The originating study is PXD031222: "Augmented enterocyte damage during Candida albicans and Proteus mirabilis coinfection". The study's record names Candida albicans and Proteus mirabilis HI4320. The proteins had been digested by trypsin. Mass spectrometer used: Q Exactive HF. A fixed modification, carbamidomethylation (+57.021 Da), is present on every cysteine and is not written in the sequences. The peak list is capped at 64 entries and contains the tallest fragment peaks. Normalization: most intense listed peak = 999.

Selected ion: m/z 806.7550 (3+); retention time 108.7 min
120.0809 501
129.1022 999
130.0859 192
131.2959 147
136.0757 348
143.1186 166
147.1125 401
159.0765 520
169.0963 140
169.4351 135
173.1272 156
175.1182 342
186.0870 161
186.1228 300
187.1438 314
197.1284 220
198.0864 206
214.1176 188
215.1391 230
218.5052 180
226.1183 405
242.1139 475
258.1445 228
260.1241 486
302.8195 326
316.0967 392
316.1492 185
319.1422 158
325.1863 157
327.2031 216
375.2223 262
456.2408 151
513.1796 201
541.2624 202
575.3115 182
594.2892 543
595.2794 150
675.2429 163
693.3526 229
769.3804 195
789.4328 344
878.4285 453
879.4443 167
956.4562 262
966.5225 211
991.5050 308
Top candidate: TGTLTEGKPQVTDVIANVGFNEK
Probability: 90%
Could also be: nothing close
Elemental formula: C105H172N28O37 | Precursor mass error: -0.3 ppm | Intensity explained: 48% | Backbone bonds with an ion: 7 of 22 | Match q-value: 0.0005 | Protein: P-type Zn(2+) transporter (ppaA, B4EWZ9) | Organism: Proteus mirabilis | Precursor neutral mass: 2417.243 Da | Order taken from the database: T1-G2, L4-V14, A16-N17, G19-E22
Interpreted peaks: 120.0809 = imm F, 129.1022 = y1-H2O, 130.0859 = y1-NH3, 147.1125 = y1, 159.0765 = b2, 242.1139 = b3-H2O, 258.1445 = y2-H2O, 260.1241 = b3, 316.1492 = internal VTD, 319.1422 = internal GFN, 325.1863 = internal PQV, 456.2408 = b5-H2O, 541.2624 = internal PQVTD, 594.2892 = y5, 693.3526 = y6, 878.4285 = y8, 991.5050 = y9